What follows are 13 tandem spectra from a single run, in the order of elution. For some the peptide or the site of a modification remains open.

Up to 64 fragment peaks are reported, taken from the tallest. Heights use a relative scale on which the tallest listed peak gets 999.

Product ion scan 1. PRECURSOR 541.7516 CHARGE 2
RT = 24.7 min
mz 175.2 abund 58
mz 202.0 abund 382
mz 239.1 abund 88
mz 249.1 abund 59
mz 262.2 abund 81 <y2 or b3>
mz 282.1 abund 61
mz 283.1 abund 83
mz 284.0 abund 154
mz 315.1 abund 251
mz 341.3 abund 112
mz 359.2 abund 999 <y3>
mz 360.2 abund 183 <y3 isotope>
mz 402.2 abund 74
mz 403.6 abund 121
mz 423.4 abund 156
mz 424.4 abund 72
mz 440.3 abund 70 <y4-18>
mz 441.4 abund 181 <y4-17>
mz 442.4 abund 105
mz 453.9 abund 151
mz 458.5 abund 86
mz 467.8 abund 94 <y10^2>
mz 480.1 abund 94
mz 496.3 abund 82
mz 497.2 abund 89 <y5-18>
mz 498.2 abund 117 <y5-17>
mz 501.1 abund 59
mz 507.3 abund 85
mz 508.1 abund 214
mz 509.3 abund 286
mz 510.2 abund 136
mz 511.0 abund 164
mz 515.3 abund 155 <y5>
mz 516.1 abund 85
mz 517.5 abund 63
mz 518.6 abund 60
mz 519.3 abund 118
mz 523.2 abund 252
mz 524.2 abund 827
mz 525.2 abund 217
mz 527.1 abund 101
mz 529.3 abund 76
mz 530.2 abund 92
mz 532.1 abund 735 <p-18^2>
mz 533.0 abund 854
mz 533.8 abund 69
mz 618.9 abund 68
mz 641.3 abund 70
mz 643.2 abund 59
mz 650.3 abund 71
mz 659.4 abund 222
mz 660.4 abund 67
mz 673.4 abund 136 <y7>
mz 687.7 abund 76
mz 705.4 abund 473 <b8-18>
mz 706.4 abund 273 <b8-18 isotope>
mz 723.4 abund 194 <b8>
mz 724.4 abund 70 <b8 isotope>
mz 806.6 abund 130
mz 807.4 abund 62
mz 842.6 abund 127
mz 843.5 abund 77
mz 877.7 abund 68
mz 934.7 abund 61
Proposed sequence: FGGM(+15.99)GTGVPDK with an M+1 precursor (85%) or FEM(+15.99)EQNLR (10%)
Formula: C46H72N12O16S
Protein: 1,4-alpha-glucan branching enzyme GlgB (glgB, A0A1M5ZPA4)
Neutral mass: 1081.489 Da (M+1 peak)

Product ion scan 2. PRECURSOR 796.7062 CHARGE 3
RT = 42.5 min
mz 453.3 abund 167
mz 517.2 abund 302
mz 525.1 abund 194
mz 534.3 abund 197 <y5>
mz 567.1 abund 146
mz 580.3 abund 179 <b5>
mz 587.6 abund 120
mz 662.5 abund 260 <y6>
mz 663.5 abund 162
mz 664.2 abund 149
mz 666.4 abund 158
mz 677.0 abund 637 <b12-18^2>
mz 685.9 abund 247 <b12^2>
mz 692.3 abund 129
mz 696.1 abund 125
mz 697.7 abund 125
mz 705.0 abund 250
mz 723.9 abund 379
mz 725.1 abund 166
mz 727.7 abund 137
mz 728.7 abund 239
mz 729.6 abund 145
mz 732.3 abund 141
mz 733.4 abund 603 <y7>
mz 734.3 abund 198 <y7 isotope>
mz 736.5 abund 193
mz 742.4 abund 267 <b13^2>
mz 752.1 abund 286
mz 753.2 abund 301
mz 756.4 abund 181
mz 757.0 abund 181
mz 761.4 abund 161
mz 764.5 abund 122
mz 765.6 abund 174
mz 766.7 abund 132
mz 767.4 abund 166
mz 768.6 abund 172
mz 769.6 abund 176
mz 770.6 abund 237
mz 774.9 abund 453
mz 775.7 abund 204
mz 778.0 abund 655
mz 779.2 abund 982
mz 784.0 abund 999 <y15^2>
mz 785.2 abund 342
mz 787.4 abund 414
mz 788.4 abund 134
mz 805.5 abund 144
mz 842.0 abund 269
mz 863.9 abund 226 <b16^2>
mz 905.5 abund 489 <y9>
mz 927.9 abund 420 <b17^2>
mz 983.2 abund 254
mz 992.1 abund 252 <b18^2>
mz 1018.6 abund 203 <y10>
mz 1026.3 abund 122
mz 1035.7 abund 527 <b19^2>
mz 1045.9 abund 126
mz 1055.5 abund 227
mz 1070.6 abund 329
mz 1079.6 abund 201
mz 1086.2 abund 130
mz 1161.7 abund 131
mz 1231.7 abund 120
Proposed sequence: FN(+0.98)TTDNKNDVGYITAAQQSSGR (60%) or FNTTDN(+0.98)KNDVGYITAAQQSSGR (15%) or FNTTDNKN(+0.98)DVGYITAAQQSSGR (10%)
Protein: Putative cell wall binding repeat-containing protein (SAMN02745229_04032, A0A1M6G673)
Neutral mass: 2387.097 Da

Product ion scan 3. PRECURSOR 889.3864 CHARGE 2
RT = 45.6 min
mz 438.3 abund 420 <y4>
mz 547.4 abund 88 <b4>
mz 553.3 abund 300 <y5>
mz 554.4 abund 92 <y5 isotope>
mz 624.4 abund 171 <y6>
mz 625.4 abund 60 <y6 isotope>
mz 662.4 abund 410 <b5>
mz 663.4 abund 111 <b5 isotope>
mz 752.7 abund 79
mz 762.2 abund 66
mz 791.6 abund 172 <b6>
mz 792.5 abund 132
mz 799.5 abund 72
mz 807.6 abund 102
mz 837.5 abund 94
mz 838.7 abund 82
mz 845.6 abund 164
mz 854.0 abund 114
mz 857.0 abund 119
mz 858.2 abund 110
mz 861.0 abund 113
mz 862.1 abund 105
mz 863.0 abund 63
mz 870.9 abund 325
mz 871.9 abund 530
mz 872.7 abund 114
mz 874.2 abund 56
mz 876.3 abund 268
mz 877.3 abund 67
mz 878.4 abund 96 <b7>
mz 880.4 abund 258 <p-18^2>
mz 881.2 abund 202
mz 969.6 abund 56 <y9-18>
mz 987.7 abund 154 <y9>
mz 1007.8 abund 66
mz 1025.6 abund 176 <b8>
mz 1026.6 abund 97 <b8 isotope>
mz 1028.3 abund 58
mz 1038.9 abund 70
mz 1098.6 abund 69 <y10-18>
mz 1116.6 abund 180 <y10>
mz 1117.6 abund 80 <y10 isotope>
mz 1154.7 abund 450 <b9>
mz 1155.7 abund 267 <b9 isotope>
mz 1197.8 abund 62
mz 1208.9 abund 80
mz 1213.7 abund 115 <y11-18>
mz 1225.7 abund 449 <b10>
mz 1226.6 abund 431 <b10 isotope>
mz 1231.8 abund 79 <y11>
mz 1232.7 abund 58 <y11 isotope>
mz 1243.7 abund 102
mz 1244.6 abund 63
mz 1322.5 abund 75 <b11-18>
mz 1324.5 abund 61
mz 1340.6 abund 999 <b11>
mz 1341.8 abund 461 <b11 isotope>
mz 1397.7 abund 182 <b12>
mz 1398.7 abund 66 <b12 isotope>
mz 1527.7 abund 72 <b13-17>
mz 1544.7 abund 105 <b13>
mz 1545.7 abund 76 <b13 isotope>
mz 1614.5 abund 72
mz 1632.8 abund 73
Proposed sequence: RNFEDESFEAN(+0.98)GFSK (99%)
Formula: C77H108N20O29
Mass error: -0.5 ppm
Protein: DNA-directed RNA polymerase subunit beta (rpoB, A0A1M5ZRY5)
Neutral mass: 1776.758 Da

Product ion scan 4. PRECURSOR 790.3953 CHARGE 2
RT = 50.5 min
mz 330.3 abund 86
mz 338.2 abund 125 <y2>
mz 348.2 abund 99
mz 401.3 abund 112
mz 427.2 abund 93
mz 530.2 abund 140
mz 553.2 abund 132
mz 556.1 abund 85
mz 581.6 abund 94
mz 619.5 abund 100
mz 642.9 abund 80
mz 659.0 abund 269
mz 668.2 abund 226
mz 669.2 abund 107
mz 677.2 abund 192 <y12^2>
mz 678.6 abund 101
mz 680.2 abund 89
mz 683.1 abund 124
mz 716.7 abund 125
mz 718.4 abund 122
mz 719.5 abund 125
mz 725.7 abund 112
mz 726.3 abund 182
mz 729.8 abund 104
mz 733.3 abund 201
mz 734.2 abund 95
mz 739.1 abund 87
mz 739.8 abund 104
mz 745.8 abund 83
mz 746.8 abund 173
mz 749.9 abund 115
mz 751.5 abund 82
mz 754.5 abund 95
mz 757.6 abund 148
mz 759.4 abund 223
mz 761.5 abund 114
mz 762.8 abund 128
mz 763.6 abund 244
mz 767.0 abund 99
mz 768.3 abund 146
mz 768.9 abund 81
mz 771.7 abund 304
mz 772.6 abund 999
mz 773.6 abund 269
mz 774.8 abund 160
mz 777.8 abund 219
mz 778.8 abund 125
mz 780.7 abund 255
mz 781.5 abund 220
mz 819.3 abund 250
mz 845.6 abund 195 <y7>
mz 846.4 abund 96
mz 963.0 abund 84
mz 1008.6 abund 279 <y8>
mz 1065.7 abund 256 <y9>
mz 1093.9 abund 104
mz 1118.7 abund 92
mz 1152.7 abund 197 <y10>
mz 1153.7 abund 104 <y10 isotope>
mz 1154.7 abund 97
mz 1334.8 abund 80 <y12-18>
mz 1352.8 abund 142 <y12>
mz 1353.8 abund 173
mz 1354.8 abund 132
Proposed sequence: ILAESGYGSYSIYR with an M+1 precursor (99%)
Formula: C72H107N17O23
Protein: DNA segregation ATPase FtsK/SpoIIIE, S-DNA-T family (SAMN02745229_03257, A0A1M6C2L6)
Neutral mass: 1578.776 Da (M+1 peak)

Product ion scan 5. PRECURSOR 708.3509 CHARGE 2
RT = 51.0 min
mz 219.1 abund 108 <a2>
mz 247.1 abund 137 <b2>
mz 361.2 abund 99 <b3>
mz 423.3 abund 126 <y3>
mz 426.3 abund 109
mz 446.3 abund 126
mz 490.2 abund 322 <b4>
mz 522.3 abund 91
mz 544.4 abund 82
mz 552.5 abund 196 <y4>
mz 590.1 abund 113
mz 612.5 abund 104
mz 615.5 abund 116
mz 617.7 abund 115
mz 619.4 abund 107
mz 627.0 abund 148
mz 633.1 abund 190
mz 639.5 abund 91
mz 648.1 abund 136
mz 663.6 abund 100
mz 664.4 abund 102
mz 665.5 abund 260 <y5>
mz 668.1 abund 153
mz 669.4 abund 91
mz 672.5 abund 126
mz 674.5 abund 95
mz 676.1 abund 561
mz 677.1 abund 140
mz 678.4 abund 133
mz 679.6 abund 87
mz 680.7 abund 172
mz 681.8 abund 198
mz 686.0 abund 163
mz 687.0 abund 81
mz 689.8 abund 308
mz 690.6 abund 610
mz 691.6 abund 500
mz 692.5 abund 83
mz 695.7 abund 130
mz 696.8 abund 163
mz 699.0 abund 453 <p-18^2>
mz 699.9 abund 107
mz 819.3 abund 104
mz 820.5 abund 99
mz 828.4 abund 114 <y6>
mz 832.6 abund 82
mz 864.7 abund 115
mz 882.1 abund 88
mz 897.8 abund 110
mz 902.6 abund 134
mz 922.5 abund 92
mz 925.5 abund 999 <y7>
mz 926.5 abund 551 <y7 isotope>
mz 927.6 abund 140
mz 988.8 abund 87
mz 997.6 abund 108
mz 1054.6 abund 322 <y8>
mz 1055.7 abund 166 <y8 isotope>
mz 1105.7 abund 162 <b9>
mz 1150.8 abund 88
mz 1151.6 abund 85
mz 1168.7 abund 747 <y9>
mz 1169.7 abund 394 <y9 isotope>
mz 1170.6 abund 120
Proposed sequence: M(+15.99)VNEPYIELYK with an M+1 precursor (99%)
Formula: C65H99N13O20S
Protein: Dolichyl-phosphate-mannose-protein mannosyltransferase (SAMN02745229_01355, A0A1M5XVL9)
Neutral mass: 1414.687 Da (M+1 peak)

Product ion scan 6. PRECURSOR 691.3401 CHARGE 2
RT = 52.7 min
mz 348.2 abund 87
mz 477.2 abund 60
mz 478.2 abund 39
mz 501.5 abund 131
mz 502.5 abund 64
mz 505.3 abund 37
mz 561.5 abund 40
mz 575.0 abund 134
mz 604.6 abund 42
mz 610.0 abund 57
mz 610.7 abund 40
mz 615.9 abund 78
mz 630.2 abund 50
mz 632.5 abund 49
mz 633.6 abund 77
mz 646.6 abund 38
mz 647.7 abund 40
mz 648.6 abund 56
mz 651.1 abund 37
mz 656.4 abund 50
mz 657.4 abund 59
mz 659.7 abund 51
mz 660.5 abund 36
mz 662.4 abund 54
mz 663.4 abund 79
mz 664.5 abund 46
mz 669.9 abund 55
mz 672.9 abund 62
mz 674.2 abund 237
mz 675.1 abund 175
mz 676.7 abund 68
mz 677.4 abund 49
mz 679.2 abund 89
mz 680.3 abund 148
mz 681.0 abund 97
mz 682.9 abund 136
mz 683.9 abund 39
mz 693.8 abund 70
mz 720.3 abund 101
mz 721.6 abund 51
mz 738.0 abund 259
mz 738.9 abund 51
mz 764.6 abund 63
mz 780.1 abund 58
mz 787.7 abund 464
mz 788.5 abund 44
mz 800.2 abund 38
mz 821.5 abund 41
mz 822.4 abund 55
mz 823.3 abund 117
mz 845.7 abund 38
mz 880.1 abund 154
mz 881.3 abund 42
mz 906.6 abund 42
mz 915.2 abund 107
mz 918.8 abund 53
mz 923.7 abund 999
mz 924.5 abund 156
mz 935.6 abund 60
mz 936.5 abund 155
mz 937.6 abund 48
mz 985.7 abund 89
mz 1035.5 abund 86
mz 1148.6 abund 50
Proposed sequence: no reliable match
Neutral mass: 1380.666 Da

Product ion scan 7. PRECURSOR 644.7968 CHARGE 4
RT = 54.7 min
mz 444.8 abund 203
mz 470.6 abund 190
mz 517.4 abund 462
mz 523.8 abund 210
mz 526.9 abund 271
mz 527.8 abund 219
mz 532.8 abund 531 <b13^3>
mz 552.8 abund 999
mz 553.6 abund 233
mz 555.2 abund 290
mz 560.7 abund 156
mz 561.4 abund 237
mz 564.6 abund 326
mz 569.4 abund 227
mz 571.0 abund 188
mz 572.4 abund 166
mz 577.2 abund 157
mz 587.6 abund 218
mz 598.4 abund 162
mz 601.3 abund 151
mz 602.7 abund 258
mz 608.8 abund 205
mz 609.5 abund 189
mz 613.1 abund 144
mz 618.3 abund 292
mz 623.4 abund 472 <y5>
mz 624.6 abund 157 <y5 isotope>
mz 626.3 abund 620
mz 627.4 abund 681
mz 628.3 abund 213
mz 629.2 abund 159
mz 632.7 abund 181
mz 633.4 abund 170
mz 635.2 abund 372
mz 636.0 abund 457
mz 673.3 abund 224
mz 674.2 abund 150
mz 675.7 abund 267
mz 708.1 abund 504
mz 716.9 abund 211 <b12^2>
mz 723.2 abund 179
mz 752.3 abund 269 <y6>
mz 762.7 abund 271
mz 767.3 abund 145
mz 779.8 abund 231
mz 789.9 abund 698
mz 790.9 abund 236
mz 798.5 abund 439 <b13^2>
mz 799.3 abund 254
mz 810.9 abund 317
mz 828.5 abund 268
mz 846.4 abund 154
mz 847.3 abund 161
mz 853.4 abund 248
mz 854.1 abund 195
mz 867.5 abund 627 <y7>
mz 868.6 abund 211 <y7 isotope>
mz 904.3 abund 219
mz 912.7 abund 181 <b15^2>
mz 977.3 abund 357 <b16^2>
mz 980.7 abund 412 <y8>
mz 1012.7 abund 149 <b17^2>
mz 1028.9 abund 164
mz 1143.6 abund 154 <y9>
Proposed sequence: QSDFDHKQDM(+15.99)ALYLDEAYLEK with an M+1 precursor (90%)
Formula: C113H167N27O40S
Protein: Leucyl aminopeptidase (Aminopeptidase T) (SAMN02745229_00281, A0A1M5QEV9)
Neutral mass: 2575.158 Da (M+1 peak)

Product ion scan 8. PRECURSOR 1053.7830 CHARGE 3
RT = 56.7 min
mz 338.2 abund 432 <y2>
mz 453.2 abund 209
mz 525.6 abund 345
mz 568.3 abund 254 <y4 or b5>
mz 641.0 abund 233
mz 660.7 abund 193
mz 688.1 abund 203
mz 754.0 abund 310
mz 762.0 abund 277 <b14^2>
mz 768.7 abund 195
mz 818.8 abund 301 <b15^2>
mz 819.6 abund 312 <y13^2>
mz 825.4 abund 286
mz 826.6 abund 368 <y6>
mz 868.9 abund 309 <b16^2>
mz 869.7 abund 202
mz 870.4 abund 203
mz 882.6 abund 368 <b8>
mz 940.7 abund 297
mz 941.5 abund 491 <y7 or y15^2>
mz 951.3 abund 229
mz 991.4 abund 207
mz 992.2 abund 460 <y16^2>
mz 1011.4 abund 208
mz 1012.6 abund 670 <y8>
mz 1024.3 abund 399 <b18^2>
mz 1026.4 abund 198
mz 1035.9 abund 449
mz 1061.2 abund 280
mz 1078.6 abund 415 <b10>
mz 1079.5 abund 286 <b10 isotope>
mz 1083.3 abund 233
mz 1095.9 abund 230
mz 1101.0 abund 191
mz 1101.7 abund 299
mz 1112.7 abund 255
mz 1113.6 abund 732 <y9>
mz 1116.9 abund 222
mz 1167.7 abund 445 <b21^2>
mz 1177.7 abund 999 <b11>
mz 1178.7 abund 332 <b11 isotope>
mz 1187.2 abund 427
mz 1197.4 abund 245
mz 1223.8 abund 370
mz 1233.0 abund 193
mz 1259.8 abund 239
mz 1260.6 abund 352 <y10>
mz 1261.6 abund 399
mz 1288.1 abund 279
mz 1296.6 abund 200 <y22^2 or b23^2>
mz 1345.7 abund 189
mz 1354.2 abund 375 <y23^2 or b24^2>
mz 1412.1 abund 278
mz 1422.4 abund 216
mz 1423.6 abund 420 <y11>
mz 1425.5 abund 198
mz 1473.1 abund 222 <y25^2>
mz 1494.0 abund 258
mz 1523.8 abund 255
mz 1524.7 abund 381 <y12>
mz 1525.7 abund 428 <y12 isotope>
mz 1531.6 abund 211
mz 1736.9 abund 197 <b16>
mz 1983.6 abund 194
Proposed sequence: VDHTDAENPVVTDEITYM(+15.99)TADEEDN(+0.98)YR (95%)
Formula: C131H195N33O56S
Mass error: +4.0 ppm
Protein: DNA-directed RNA polymerase subunit beta (rpoB, A0A1M5ZRY5)
Neutral mass: 3158.327 Da

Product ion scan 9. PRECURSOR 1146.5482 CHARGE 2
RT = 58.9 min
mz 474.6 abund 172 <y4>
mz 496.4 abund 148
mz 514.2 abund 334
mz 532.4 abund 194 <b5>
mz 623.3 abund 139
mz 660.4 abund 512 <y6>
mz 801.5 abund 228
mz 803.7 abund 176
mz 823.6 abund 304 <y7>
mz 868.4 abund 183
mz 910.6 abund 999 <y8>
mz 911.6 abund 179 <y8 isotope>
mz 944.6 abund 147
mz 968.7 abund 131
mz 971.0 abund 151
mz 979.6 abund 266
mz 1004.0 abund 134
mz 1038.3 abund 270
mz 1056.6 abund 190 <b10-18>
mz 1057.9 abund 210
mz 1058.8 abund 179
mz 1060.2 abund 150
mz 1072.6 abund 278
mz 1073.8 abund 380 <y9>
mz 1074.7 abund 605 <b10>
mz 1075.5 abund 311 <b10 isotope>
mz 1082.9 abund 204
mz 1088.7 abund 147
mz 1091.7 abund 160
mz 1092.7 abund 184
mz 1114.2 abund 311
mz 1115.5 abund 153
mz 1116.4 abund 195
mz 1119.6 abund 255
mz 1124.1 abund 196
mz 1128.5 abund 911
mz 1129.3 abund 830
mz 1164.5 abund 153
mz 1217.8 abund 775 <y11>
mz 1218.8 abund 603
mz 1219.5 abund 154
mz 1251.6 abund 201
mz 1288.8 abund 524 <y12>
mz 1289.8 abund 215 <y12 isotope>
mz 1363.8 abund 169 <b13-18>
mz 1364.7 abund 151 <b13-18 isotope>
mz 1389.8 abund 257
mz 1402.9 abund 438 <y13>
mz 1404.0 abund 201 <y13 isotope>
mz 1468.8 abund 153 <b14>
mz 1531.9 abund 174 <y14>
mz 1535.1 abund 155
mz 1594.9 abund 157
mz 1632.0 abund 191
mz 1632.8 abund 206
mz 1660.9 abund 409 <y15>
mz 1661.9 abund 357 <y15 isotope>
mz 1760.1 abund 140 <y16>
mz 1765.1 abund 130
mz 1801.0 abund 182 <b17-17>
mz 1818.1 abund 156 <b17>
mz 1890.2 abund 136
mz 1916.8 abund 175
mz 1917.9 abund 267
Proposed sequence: TVTTEVEENAGSYSYSVVLDK with an M+1 precursor (99%)
Formula: C99H155N23O39
Protein: Putative cell wall binding repeat-containing protein (SAMN02745229_04032, A0A1M6G673)
Neutral mass: 2291.082 Da (M+1 peak)

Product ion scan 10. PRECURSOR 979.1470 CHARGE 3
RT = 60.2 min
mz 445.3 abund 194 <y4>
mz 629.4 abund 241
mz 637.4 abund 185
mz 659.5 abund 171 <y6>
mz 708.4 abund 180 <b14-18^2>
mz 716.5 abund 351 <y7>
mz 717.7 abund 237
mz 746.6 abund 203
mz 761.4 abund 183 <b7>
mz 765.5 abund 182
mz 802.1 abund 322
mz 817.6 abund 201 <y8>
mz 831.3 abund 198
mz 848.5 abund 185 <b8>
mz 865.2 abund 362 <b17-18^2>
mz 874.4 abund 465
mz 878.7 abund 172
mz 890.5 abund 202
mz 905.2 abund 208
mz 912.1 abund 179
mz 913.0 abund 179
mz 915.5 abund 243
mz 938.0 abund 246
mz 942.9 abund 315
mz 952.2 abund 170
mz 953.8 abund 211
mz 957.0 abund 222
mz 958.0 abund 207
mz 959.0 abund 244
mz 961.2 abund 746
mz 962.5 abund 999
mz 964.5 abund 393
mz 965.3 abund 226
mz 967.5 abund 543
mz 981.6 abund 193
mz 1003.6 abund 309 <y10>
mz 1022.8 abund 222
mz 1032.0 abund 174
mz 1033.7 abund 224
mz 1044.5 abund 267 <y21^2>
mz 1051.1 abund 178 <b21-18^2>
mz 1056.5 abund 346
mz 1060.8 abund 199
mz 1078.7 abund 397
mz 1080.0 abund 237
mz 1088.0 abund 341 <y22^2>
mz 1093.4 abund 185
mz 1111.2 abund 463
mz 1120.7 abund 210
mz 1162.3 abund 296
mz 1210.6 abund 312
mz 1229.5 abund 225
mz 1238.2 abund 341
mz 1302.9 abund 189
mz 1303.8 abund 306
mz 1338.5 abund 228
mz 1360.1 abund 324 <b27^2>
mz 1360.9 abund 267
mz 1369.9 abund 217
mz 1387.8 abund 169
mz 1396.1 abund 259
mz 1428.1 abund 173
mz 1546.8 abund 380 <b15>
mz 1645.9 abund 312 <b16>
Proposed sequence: AIDSLNM(+15.99)SPSTNN(+0.98)AIVTGEEGTGTINLAK (45%) or AIDSLNM(+15.99)SPSTN(+0.98)NAIVTGEEGTGTINLAK (35%)
Protein: Uncharacterized protein (SAMN02745229_02497, A0A1M5ZNI9)
Neutral mass: 2934.419 Da

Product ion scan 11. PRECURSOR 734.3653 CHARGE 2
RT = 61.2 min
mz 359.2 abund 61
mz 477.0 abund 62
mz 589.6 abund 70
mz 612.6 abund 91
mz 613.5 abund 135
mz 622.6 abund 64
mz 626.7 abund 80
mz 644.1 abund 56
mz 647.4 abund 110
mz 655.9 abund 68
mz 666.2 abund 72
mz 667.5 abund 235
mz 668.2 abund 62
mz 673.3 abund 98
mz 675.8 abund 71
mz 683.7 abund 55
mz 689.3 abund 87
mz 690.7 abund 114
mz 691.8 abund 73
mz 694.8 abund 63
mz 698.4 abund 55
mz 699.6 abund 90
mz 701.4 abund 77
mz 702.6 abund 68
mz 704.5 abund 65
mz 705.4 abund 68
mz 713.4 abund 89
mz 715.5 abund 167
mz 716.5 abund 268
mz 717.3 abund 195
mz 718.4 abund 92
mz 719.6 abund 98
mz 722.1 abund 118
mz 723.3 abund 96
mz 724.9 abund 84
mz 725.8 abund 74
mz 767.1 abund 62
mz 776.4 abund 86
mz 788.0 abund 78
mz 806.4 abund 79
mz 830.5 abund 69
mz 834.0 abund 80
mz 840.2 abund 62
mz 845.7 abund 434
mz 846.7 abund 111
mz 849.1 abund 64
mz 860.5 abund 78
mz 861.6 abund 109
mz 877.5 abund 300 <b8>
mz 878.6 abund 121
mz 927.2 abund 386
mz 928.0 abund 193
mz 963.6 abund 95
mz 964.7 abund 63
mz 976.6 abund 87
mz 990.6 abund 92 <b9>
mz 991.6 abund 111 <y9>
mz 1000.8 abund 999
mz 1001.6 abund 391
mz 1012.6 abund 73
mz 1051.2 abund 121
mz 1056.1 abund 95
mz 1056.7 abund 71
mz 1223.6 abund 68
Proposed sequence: FTDLITEGLN(+0.98)ESK (25%)
Neutral mass: 1466.716 Da

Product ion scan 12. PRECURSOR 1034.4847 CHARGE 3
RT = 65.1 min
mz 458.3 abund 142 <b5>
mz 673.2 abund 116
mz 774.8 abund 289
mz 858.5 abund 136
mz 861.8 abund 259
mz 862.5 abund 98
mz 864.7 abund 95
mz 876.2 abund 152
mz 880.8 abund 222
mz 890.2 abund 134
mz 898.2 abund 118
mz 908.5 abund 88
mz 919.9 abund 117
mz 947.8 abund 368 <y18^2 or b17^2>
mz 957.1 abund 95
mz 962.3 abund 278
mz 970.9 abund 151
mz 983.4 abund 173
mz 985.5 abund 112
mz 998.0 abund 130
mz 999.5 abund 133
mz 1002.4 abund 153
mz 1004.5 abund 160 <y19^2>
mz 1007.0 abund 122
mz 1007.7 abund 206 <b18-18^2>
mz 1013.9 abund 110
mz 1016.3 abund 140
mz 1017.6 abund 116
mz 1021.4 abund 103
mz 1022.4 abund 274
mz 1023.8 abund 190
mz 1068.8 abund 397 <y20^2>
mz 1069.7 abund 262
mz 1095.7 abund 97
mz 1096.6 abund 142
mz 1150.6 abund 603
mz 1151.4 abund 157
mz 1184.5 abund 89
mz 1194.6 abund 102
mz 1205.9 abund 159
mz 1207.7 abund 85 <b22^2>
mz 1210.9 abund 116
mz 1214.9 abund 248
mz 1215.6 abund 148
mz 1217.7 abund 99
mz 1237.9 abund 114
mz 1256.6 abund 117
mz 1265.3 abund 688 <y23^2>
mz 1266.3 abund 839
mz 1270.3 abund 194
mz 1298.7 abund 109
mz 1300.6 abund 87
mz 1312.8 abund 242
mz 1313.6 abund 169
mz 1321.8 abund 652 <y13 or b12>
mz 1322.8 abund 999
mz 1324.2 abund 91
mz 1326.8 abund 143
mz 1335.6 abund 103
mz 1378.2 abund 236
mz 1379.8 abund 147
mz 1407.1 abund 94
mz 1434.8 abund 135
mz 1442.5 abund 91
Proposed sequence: TDAGILTEYEIDTENNDHLGPDAVTN(+0.98)PGK with an M+1 precursor (30%) or TDAGILTEYEIDTENNDHLGPDAVTNPGK with an M+2 precursor (25%) or TDAGILTEYEIDTEN(+0.98)NDHLGPDAVTNPGK with an M+1 precursor (20%) or TDAGILTEYEIDTENN(+0.98)DHLGPDAVTNPGK with an M+1 precursor (10%)
Protein: Uncharacterized protein (SAMN02745229_03674, A0A1M6E648)
Neutral mass: 3100.432 Da (M+1 peak)

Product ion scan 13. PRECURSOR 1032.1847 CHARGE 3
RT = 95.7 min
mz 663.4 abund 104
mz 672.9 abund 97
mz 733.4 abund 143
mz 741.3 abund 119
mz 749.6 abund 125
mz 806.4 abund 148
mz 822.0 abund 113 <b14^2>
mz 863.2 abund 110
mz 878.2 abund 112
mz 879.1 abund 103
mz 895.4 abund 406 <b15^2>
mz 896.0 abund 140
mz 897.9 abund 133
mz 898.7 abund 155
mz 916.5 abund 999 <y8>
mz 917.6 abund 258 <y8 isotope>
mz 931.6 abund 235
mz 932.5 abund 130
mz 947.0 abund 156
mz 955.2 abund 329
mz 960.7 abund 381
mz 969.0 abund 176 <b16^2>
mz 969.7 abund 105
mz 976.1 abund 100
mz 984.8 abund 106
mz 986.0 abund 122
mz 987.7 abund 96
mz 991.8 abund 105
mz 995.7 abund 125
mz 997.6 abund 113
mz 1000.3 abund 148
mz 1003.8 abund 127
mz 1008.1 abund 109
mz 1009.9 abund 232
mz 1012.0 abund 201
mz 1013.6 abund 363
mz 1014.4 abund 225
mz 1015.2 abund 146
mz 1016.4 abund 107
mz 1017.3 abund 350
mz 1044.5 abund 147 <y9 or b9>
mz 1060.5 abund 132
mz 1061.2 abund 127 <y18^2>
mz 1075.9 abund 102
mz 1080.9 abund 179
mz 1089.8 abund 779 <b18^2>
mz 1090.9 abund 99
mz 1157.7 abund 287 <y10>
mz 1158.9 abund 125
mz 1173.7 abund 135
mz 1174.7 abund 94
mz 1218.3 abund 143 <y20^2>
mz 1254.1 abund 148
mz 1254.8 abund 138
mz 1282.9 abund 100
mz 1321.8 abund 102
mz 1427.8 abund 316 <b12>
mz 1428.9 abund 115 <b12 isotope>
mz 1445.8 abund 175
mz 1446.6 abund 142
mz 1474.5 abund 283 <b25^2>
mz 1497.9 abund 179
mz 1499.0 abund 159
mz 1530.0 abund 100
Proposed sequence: FIVEVAWQAHFVTNM(+15.99)FIQPTAEELEK with an M+1 precursor (85%)
Formula: C144H213N33O41S
Protein: Phosphoenolpyruvate carboxykinase (ATP) (pckA, A0A9D5S9E9)
Neutral mass: 3093.532 Da (M+1 peak)

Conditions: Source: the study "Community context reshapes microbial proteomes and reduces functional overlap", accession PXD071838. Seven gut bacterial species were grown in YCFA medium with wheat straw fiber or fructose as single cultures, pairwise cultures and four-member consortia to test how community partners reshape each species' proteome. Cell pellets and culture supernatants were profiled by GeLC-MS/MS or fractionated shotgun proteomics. Peptides were produced with trypsin as the protease. Note that fragmentation was by CID. Low-resolution MS/MS; allow 0.5 m/z on fragment masses.